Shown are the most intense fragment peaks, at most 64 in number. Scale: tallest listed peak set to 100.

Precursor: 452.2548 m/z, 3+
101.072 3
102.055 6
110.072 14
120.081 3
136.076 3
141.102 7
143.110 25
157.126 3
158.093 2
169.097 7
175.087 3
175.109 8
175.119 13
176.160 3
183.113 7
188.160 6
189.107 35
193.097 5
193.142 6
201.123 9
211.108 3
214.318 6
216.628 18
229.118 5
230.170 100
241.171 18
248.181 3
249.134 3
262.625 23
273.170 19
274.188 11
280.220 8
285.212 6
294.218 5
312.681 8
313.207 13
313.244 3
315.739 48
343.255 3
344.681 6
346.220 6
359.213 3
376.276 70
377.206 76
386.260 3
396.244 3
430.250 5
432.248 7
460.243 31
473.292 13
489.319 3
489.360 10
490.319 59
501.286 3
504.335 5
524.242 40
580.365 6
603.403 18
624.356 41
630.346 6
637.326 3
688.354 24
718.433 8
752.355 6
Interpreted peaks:
m/z 376.276: y1
m/z 490.319: y2
m/z 603.403: y3
m/z 718.433: y4
m/z 377.206: b1
m/z 524.242: b2
m/z 637.326: b3
m/z 752.355: b4
m/z 473.292: y2-17
m/z 460.243: b2-64
m/z 688.354: b4-64
m/z 230.170: whole tag
Sequences that fit: {"(+229.16)-M(+15.99)M(+15.99)LDLNK(+229.16)": 0.99}
Formula: C52[13C]8H105N11[15N]2O17S2
Calculated monoisotopic mass: 1353.7402 Da
Backbone bonds with an ion: 6 of 6
Order taken from the database: none

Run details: The sample is from Mus musculus. The digestion used trypsin. Spectra from Q Exactive HF.